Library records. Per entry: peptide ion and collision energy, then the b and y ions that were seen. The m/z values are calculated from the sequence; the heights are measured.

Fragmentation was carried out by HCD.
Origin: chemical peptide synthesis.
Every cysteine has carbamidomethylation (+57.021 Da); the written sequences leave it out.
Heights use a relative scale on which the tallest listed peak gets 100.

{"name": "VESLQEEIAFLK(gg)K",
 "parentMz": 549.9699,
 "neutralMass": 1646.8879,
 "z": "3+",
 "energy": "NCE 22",
 "productMz": [147.113, 229.118, 316.150, 325.205, 360.724, 389.251, 417.266, 429.234, 481.787, 502.335, 546.308, 557.293, 610.338, 649.403, 666.880, 686.336, 710.396, 720.440, 774.917, 815.378, 833.524, 928.462, 962.567, 999.499, 1091.609, 1146.568, 1219.668],
 "abundance": [6, 37, 4, 9, 17, 14, 8, 2, 2, 25, 4, 6, 8, 53, 5, 9, 100, 59, 26, 48, 15, 16, 3, 11, 4, 3, 3],
 "label": ["y1", "b2", "b3", "y4(2+)", "y5(2+)", "y2", "y6(2+)", "b4", "y7(2+)", "y3", "y8(2+)", "b5", "y9(2+)", "y4", "y10(2+)", "b6", "y11(2+)", "y5", "y12(2+)", "b7", "y6", "b8", "y7", "b9", "y8", "b10", "y9"]}

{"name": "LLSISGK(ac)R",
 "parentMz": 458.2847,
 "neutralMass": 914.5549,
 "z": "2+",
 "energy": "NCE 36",
 "productMz": [175.119, 227.175, 314.207, 345.224, 402.246, 489.278, 602.362, 689.394, 802.478],
 "abundance": [9, 15, 4, 1, 8, 39, 15, 100, 11],
 "label": ["y1", "b2", "b3", "y2", "y3", "y4", "y5", "y6", "y7"]}

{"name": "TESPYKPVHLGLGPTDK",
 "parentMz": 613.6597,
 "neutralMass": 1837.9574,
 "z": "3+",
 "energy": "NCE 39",
 "productMz": [147.113, 231.098, 262.140, 318.130, 363.187, 415.182, 460.240, 469.259, 517.262, 567.319, 630.346, 631.367, 687.367, 712.898, 761.425, 800.451, 902.462, 937.510, 1133.631, 1261.726, 1424.790],
 "abundance": [31, 100, 31, 13, 8, 3, 30, 19, 61, 15, 17, 16, 84, 2, 5, 50, 4, 27, 51, 7, 3],
 "label": ["y1", "b2", "y2", "b3", "y3", "b4", "y4", "y9(2+)", "y5", "y11(2+)", "y6", "y12(2+)", "y7", "y13(2+)", "y14(2+)", "y8", "b8", "y9", "y11", "y12", "y13"]}

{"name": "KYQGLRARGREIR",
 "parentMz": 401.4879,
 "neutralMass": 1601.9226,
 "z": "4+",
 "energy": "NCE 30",
 "productMz": [175.119, 288.203, 395.243, 437.929, 439.250, 492.283],
 "abundance": [2, 3, 3, 20, 1, 100],
 "label": ["y1", "y2", "y10(3+)", "y11(3+)", "b11(3+)", "y12(3+)"]}

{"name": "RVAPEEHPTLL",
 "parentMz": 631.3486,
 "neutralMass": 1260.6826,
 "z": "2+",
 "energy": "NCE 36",
 "productMz": [132.102, 245.186, 256.177, 327.214, 346.234, 410.209, 443.286, 458.735, 509.259, 553.309, 565.801, 580.345, 682.352, 819.411],
 "abundance": [1, 11, 1, 6, 2, 58, 18, 8, 22, 22, 5, 1, 100, 92],
 "label": ["y1", "y2", "b2", "b3", "y3", "b7(2+)", "y4", "b8(2+)", "b9(2+)", "b5", "b10(2+)", "y5", "b6", "b7"]}

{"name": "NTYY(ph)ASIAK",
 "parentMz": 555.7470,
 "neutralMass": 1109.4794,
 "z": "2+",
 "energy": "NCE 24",
 "productMz": [147.113, 216.098, 218.150, 331.234, 379.161, 418.266, 448.202, 489.303, 498.726, 622.191, 732.333, 895.396, 996.444],
 "abundance": [7, 36, 11, 3, 4, 5, 20, 12, 37, 2, 47, 100, 5],
 "label": ["y1", "b2", "y2", "y3", "b3", "y4", "y7(2+)", "y5", "y8(2+)", "b4", "y6", "y7", "y8"]}

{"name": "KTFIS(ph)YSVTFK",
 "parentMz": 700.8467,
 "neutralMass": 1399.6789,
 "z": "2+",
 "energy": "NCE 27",
 "productMz": [147.113, 230.150, 294.181, 377.218, 395.229, 490.302, 494.297, 581.329, 744.393, 820.364, 911.391, 1006.465, 1024.475, 1107.512, 1171.543, 1254.581, 1272.591],
 "abundance": [84, 66, 84, 34, 100, 45, 24, 37, 50, 13, 90, 26, 32, 18, 63, 34, 68],
 "label": ["y1", "b2", "y2", "b3", "y3", "b4", "y4", "y5", "y6", "b6", "y7", "b8", "y8", "b9", "y9", "b10", "y10"]}